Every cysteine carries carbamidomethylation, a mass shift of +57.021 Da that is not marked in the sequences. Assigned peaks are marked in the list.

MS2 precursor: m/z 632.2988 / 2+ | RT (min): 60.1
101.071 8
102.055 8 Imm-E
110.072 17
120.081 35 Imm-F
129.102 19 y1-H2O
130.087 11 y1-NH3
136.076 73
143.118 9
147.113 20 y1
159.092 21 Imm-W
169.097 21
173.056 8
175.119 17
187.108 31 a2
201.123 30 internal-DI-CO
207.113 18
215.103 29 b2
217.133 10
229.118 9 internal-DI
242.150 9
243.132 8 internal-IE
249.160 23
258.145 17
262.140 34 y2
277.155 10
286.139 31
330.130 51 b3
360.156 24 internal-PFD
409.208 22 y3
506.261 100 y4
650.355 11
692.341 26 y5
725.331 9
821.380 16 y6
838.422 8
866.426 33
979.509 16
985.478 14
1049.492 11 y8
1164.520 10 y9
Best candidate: VDDIEWPFDK
Conf.: 99%
PTMs: none
Monoisotopic mass: 1262.5819 Da
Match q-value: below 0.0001
Residues whose order the peaks leave open: none

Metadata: Peptides were generated by digestion with trypsin. The fragments were produced by HCD.